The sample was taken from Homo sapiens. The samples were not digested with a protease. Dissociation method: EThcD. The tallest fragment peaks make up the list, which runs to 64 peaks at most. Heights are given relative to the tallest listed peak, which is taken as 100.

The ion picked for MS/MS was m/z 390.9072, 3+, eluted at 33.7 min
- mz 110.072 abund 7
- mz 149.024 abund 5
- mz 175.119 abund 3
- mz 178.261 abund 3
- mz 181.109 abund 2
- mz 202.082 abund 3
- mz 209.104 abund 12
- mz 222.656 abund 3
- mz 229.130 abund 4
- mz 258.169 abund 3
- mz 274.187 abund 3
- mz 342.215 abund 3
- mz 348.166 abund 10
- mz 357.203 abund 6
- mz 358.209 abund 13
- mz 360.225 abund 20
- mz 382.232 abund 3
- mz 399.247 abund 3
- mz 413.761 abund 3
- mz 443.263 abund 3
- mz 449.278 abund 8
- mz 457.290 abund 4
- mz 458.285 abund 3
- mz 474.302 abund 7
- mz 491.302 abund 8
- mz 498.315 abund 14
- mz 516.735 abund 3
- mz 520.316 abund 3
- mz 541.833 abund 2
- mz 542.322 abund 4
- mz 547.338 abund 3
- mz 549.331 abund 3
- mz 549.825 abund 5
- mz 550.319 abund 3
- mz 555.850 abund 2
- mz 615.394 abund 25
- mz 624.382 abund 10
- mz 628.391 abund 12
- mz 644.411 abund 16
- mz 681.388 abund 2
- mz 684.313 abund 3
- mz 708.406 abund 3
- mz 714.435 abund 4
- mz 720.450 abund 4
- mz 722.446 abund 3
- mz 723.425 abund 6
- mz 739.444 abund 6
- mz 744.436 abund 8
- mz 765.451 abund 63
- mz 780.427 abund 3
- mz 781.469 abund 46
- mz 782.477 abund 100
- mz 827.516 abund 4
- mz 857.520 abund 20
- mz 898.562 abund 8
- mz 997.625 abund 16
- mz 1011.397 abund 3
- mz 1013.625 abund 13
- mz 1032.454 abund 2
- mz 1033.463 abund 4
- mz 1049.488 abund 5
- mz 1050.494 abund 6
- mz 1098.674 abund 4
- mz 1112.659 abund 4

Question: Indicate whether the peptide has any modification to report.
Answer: None.

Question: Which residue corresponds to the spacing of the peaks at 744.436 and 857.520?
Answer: The difference is 113.084, which corresponds to leucine or isoleucine (L/I), residue mass 113.084.

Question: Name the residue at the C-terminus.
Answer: Arginine, i.e. R.

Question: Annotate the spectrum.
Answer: 175.119 (y1 +R), 222.656 (y3²⁺ +IR), 457.290 (y7²⁺), 413.761 (z6²⁺), 449.278 (z7²⁺ +A), 549.331 (z9²⁺ +TV), 615.394 (c6), 744.436 (c7 +E), 857.520 (c8 +I), 1013.625 (c9 +R), 498.315 (y8-NH3²⁺), 714.435 (z5+H), 827.516 (z6+H), 898.562 (z7+H), 997.625 (z8+H), 1098.674 (z9+H), 458.285 (c5-H)

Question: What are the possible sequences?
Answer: GTVALREIRR
Confidence: 0.99
Runners-up: none in contention

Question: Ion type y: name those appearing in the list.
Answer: y1, y3 and y7.

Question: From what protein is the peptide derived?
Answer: Histone H3.3 (H3-3A, P84243), residues 45 to 54; number of other genes with the same peptide: 5.